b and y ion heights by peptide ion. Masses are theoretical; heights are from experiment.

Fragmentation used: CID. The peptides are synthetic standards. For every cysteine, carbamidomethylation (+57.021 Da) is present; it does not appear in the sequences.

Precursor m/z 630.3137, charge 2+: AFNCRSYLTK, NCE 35
• 1012.467|999 <b8>
• 1113.515|589 <b9>
• 899.383|378 <b7>
• 521.261|354 <y8^2+>
• 248.160|302 <y2>
• 1041.515|164 <y8>
• 557.261|159 <b9^2+>
• 493.186|142 <b4>
• 361.245|133 <y3>
• 594.795|130 <y9^2+>
• 611.340|122 <y5>
• 927.472|85 <y7>
• 649.287|79 <b5>
• 736.320|70 <b6>
• 464.239|60 <y7^2+>
• 767.441|47 <y6>
• 524.308|46 <y4>
• 450.195|37 <b7^2+>
• 219.113|35 <b2>
• 333.156|24 <b3>
• 325.147|8 <b5^2+>
• 384.224|8 <y6^2+>
• 1188.583|4 <y9>
• 306.174|3 <y5^2+>

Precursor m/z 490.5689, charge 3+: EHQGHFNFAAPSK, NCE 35
• 538.270|999 <y10^2+>
• 602.299|904 <y11^2+>
• 473.272|601 <y5>
• 620.340|415 <y6>
• 441.229|358 <y8^2+>
• 734.383|239 <y7>
• 331.198|217 <y3>
• 402.235|196 <y4>
• 267.109|182 <b2>
• 589.248|123 <b5>
• 425.683|122 <b7^2+>
• 570.255|118 <b10^2+>
• 534.736|113 <b9^2+>
• 368.662|111 <b6^2+>
• 881.452|99 <y8>
• 662.297|97 <b12^2+>
• 509.759|63 <y9^2+>
• 395.167|61 <b3>
• 499.217|57 <b8^2+>
• 736.316|52 <b6>
• 295.128|52 <b5^2+>
• 147.113|36 <y1>
• 452.189|31 <b4>
• 367.695|26 <y7^2+>
• 670.828|23 <y12^2+>
• 234.145|19 <y2>
• 310.674|15 <y6^2+>
• 850.359|9 <b7>
• 166.102|8 <y3^2+>
• 1018.510|7 <y9>
• 198.087|4 <b3^2+>
• 1068.465|4 <b9>
• 997.427|4 <b8>
• 1075.532|3 <y10>
• 1139.502|2 <b10>

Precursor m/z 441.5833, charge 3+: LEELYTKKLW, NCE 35
• 540.808|999 <y8^2+>
• 605.329|464 <y9^2+>
• 243.134|127 <b2>
• 476.287|69 <y7^2+>
• 419.745|27 <y6^2+>
• 205.097|13 <y1>
• 372.177|12 <b3>
• 675.419|12 <y5>
• 838.482|10 <y6>
• 318.181|9 <y2>
• 559.826|9 <b9^2+>
• 338.213|8 <y5^2+>
• 574.371|8 <y4>
• 503.284|6 <b8^2+>
• 485.261|6 <b4>
• 877.467|5 <b7>
• 1005.562|4 <b8>
• 648.324|3 <b5>
• 951.566|2 <y7>
• 446.276|1 <y3>
• 287.689|1 <y4^2+>
• 223.642|1 <y3^2+>

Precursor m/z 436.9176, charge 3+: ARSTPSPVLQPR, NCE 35
• 355.221|999 <y6^2+>
• 398.719|483 <b8^2+>
• 398.737|483 <y7^2+>
• 513.278|468 <b5>
• 513.314|468 <y4>
• 600.310|439 <b6>
• 400.230|372 <y3>
• 455.261|249 <b9^2+>
• 349.185|196 <b7^2+>
• 519.291|187 <b10^2+>
• 272.172|168 <y2>
• 257.143|141 <b5^2+>
• 257.161|141 <y4^2+>
• 300.659|107 <b6^2+>
• 796.431|103 <b8>
• 796.468|103 <y7>
• 619.354|101 <y11^2+>
• 612.383|85 <y5>
• 416.225|79 <b4>
• 709.436|78 <y6>
• 447.264|31 <y8^2+>
• 175.119|22 <y1>
• 541.304|17 <y10^2+>
• 315.178|9 <b3>
• 200.619|9 <y3^2+>
• 228.146|8 <b2>
• 306.695|7 <y5^2+>
• 158.092|5 <b3^2+>
• 909.515|4 <b9>
• 697.363|2 <b7>
• 1037.574|1 <b10>

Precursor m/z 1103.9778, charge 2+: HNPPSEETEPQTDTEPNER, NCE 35
• 978.427|999 <y17^2+>
• 1186.533|255 <y10>
• 1955.846|199 <y17>
• 745.348|156 <y6>
• 515.257|126 <y4>
• 1021.422|117 <b9>
• 1462.608|87 <b13>
• 1035.448|84 <y18^2+>
• 1692.698|53 <b15>
• 1416.624|45 <y12>
• 860.374|33 <y7>
• 1858.794|33 <y16>
• 1545.666|32 <y13>
• 1315.576|24 <y11>
• 961.422|15 <y8>
• 1761.741|14 <y15>
• 1246.533|13 <b11>
• 791.332|13 <b7>
• 1347.581|12 <b12>
• 929.901|11 <y16^2+>
• 773.337|9 <y13^2+>
• 892.380|8 <b8>
• 1674.709|8 <y14>
• 662.289|7 <b6>
• 644.300|5 <y5>
• 1089.481|5 <y9>
• 1563.656|5 <b14>
• 895.379|3 <b16^2+>
• 674.294|2 <b12^2+>
• 658.292|2 <y11^2+>
• 881.374|2 <y15^2+>

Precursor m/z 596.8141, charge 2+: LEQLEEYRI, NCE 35
• 531.267|999 <b8^2+>
• 580.309|247 <y4>
• 709.352|198 <y5>
• 475.751|195 <y7^2+>
• 540.272|184 <y8^2+>
• 950.494|165 <y7>
• 484.277|162 <b4>
• 822.436|153 <y6>
• 371.193|133 <b3>
• 451.266|117 <y3>
• 243.134|80 <b2>
• 1061.526|59 <b8>
• 288.203|51 <y2>
• 613.319|48 <b5>
• 742.362|45 <b6>
• 905.425|29 <b7>
• 355.179|19 <y5^2+>
• 1079.537|10 <y8>
• 290.658|2 <y4^2+>

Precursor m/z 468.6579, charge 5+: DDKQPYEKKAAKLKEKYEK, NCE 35
• 445.938|999 <y11^3+>
• 586.005|102 <y14^3+>
• 531.651|96 <y13^3+>
• 618.356|84 <y15^3+>
• 439.219|78 <y3>
• 488.636|72 <y12^3+>
• 487.215|69 <b4>
• 604.356|45 <y10^2+>
• 668.403|34 <y11^2+>
• 567.314|25 <y4>
• 403.240|25 <y10^3+>
• 231.061|23 <b2>
• 533.319|22 <y8^2+>
• 584.267|22 <b5>
• 696.356|17 <y5>
• 359.156|17 <b3>
• 661.042|17 <y16^3+>
• 566.785|14 <b9^2+>
• 634.355|11 <b16^3+>
• 313.183|10 <y7^3+>
• 147.113|10 <y1>
• 244.111|9 <b4^2+>
• 732.451|9 <y12^2+>
• 276.155|9 <y2>
• 591.656|8 <b15^3+>
• 602.304|7 <b10^2+>
• 637.822|6 <b11^2+>
• 876.373|5 <b7>
• 379.561|5 <y9^3+>
• 505.944|5 <b13^3+>
• 796.972|5 <y13^2+>
• 824.451|5 <y6>
• 701.870|5 <b12^2+>
• 937.535|4 <y7>
• 348.682|4 <y5^2+>
• 378.193|4 <b9^3+>
• 703.740|4 <y17^3+>
• 220.113|4 <y3^2+>
• 355.882|4 <y8^3+>
• 284.160|3 <y4^2+>
• 292.637|3 <b5^2+>
• 568.837|3 <y9^2+>
• 688.709|3 <b17^3+>
• 878.504|3 <y14^2+>
• 747.331|3 <b6>
• 758.412|1 <b13^2+>
• 1004.468|1 <b8>
• 180.082|1 <b3^2+>
• 927.030|1 <y15^2+>
• 425.551|1 <b11^3+>
• 335.494|1 <b8^3+>
• 951.028|1 <b16^2+>
• 1136.667|1 <y9>
• 1207.704|1 <y10>
• 1132.563|1 <b9>
• 1065.630|1 <y8>
• 1112.620|1 <y18^2+>
• 469.271|1 <y7^2+>
• 1335.799|1 <y11>

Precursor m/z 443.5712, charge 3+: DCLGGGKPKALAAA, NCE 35
• 620.329|999 <b13^2+>
• 527.324|374 <y12^2+>
• 470.782|273 <y11^2+>
• 413.761|244 <y9^2+>
• 584.811|238 <b12^2+>
• 276.065|183 <b2>
• 389.149|96 <b3>
• 641.398|56 <y7>
• 161.092|40 <y2>
• 344.658|37 <b7^2+>
• 321.203|33 <y7^2+>
• 688.308|32 <b7>
• 503.192|27 <b5>
• 549.292|24 <b11^2+>
• 560.213|23 <b6>
• 607.340|15 <y13^2+>
• 416.250|15 <y5>
• 345.213|13 <y4>
• 492.750|12 <b10^2+>
• 544.345|8 <y6>
• 232.129|4 <y3>
• 393.184|4 <b8^2+>
• 457.232|3 <b9^2+>
• 446.170|2 <b4>
• 785.361|1 <b8>
• 913.456|1 <b9>
• 984.493|1 <b10>
• 940.557|1 <y11>
• 826.515|1 <y9>

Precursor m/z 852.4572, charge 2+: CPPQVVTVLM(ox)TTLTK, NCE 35
• 723.915|999 <y13^2+>
• 1023.575|632 <y9>
• 823.459|590 <y7>
• 1122.644|558 <y10>
• 772.442|390 <y14^2+>
• 1446.824|372 <y13>
• 681.339|303 <b6>
• 582.270|284 <b5>
• 1221.712|256 <y11>
• 710.375|188 <y6>
• 922.528|141 <y8>
• 881.455|136 <b8>
• 1242.622|132 <b11>
• 994.539|122 <b9>
• 782.387|113 <b7>
• 563.340|99 <y5>
• 462.292|72 <y4>
• 1557.802|70 <b14>
• 483.202|65 <b4>
• 1343.670|61 <b12>
• 1141.574|53 <b10>
• 355.143|53 <b3>
• 611.360|50 <y11^2+>
• 258.091|42 <b2>
• 512.291|42 <y9^2+>
• 361.245|41 <y3>
• 1349.771|39 <y12>
• 1456.754|33 <b13>
• 675.389|30 <y12^2+>
• 412.233|23 <y7^2+>
• 1543.876|7 <y14>
• 248.160|6 <y2>

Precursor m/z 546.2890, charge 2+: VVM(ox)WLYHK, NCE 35
• 447.221|999 <y6^2+>
• 447.235|999 <y3>
• 473.236|630 <b7^2+>
• 893.434|615 <y6>
• 496.755|521 <y7^2+>
• 746.398|496 <y5>
• 945.465|277 <b7>
• 532.259|264 <b4>
• 560.319|189 <y4>
• 346.180|157 <b3>
• 645.343|132 <b5>
• 199.144|129 <b2>
• 284.172|82 <y2>
• 808.406|65 <b6>
• 992.502|17 <y7>
• 280.663|4 <y4^2+>

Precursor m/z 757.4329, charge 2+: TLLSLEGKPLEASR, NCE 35
• 672.367|999 <y6>
• 857.484|676 <y8>
• 650.367|518 <y12^2+>
• 986.527|447 <y9>
• 593.825|290 <y11^2+>
• 1186.643|141 <y11>
• 800.462|129 <y7>
• 1099.611|128 <y10>
• 657.382|91 <b6>
• 842.498|89 <b8>
• 550.309|73 <y10^2+>
• 1181.678|71 <b11>
• 333.188|64 <y3>
• 1299.727|52 <y12>
• 706.909|48 <y13^2+>
• 714.403|42 <b7>
• 462.231|31 <y4>
• 528.339|28 <b5>
• 328.223|26 <b3>
• 415.255|24 <b4>
• 1252.715|21 <b12>
• 575.315|16 <y5>
• 1339.747|16 <b13>
• 493.767|13 <y9^2+>
• 1052.635|12 <b10>
• 215.139|12 <b2>
• 939.551|10 <b9>
• 470.279|9 <b9^2+>
• 262.151|8 <y2>
• 429.246|8 <y8^2+>
• 1412.811|2 <y13>
• 591.342|2 <b11^2+>